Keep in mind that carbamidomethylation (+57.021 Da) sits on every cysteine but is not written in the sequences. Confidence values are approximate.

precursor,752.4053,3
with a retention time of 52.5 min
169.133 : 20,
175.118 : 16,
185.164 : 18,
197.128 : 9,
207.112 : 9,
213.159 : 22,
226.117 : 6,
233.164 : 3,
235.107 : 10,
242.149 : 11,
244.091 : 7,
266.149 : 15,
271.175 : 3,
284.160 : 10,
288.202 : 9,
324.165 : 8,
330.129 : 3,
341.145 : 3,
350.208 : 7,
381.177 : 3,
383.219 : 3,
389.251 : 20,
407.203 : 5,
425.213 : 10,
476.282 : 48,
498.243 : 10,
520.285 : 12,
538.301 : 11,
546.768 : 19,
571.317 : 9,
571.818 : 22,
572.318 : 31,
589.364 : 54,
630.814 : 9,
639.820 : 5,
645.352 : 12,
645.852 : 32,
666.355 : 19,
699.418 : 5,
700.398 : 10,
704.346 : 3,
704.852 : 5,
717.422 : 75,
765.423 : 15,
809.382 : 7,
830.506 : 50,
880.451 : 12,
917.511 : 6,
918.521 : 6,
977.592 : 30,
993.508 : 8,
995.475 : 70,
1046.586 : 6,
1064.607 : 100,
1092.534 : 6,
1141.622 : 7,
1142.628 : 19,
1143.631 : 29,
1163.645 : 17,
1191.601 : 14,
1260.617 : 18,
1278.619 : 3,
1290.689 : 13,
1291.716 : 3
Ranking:
1. SVHTIQVDDPVSFLQLSTIR: secure
Modified residues: none; Elemental formula: C100H163N27O32; Precursor mass error: -0.7 ppm; Matched intensity: 70%; Backbone bonds with an ion: 17 of 19; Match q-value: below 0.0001; Taxon: Nezara viridula
What each peak is:
169.133 : 20 int PV-CO,
175.118 : 16 y1,
185.164 : 18 ?,
197.128 : 9 int PV,
207.112 : 9 int SF-CO,
213.159 : 22 ?,
226.117 : 6 ?,
233.164 : 3 ?,
235.107 : 10 int SF,
242.149 : 11 int IQ,
244.091 : 7 ?,
266.149 : 15 int PVS-H2O,
271.175 : 3 y2-NH3,
284.160 : 10 int PVS,
288.202 : 9 y2,
324.165 : 8 b3,
330.129 : 3 int VDD,
341.145 : 3 ?,
350.208 : 7 y6-H2O²⁺,
381.177 : 3 ?,
383.219 : 3 b7²⁺,
389.251 : 20 y3,
407.203 : 5 b4-H2O,
425.213 : 10 b4,
476.282 : 48 y4,
498.243 : 10 b9²⁺,
520.285 : 12 b5-H2O,
538.301 : 11 b5,
546.768 : 19 b10²⁺,
571.317 : 9 ?,
571.818 : 22 ?,
572.318 : 31 ?,
589.364 : 54 y5,
630.814 : 9 b12-H2O²⁺,
639.820 : 5 b12²⁺,
645.352 : 12 ?,
645.852 : 32 ?,
666.355 : 19 b6,
699.418 : 5 y6-H2O,
700.398 : 10 y6-NH3,
704.346 : 3 b13-H2O²⁺,
704.852 : 5 b13-H2O²⁺+i,
717.422 : 75 y6,
765.423 : 15 b7,
809.382 : 7 ?,
830.506 : 50 y7,
880.451 : 12 b8,
917.511 : 6 ?,
918.521 : 6 ?,
977.592 : 30 ?,
993.508 : 8 ?,
995.475 : 70 b9,
1046.586 : 6 y9-H2O,
1064.607 : 100 y9,
1092.534 : 6 b10,
1141.622 : 7 ?,
1142.628 : 19 ?,
1143.631 : 29 ?,
1163.645 : 17 ?,
1191.601 : 14 b11,
1260.617 : 18 b12-H2O,
1278.619 : 3 b12,
1290.689 : 13 ?,
1291.716 : 3 ?

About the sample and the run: The sample was obtained from Nezara viridula. The sample: material: salivary glands; sex and stage: mature female; extract: soluble protein extract, trypsin digest. The proteins had been digested by trypsin. Tandem mass spectra were obtained on Q Exactive Plus.